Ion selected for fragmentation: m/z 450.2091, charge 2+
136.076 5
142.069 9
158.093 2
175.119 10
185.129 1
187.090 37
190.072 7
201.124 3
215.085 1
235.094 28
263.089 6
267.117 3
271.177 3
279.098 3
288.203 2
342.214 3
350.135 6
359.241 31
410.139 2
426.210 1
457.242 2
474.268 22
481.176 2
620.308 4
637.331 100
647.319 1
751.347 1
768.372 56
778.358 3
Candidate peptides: {"MMYDALR": "99%"}
Formula: C38H62N10O11S2; Calculated mass: 898.4041 Da; Intensity explained: 82%; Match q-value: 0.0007; Measured neutral mass: 898.404 Da
Matched peaks: 175.12 y1 | 288.20 y2 | 359.24 y3 | 474.27 y4 | 637.33 y5 | 768.37 y6 | 263.09 b2 | 158.09 y1-NH3 | 271.18 y2-NH3 | 342.21 y3-NH3 | 457.24 y4-NH3 | 620.31 y5-NH3 | 751.35 y6-NH3 | 235.09 a2 | 185.13 AL internal | 279.10 YD internal | 350.14 YDA internal | 410.14 MYD internal | 481.18 MYDA internal | 136.08 Y immonium

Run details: Species listed for the study: Spodoptera frugiperda and Trichoplusia ni. Cleavage enzyme: trypsin. Note that fragments of known charge are reported as if singly charged.